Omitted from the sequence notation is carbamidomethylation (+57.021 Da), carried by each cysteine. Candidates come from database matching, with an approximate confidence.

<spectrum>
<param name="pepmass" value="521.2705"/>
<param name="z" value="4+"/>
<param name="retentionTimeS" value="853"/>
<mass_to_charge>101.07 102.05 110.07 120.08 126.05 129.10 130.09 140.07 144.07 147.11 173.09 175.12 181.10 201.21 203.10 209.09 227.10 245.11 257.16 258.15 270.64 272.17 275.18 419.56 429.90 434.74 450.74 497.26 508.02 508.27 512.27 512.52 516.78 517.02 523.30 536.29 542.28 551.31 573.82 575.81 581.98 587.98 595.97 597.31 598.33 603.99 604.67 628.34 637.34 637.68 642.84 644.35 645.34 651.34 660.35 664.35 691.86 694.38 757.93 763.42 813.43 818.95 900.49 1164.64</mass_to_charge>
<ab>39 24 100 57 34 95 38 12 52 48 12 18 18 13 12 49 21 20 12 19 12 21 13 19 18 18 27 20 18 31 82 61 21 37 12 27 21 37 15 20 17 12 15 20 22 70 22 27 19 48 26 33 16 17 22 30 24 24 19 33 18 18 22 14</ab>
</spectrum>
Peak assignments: 147.11 y1 | 275.18 y2 | 536.29 y4 | 664.35 y5 | 763.42 y6 | 900.49 y7 | 450.74 y7(2+) | 575.81 y9(2+) | 644.35 y10(2+) | 429.90 y10(3+) | 757.93 y12(2+) | 551.31 y13(3+) | 603.99 y15(3+) | 637.68 y16(3+) | 660.35 b11(2+) | 129.10 y1-H2O | 130.09 y1-NH3 | 257.16 y2-H2O | 258.15 y2-NH3 | 651.34 b11-H2O(2+) | 144.07 a1 | 245.11 a2 | 516.78 parent-H2O(4+) | 517.02 parent-NH3(4+) | 101.07 Imm-Q | 102.05 Imm-E | 110.07 Imm-H | 120.08 Imm-F
Interpretation: [+42.0106]-ETGTHKVHLHHVQNFQK
Probability correct: 99%
Formula: C92H140N30O26
Theoretical neutral mass: 2081.0555 Da
Precursor error: -1.3 ppm
From protein: Cholesterol side-chain cleavage enzyme, mitochondrial (CYP11A1, P05108)
Location: 68-84
Organism: Homo sapiens
Precursor neutral mass: 2081.053 Da

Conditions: The sample originates from Homo sapiens. Protease: trypsin. Fragmented using HCD.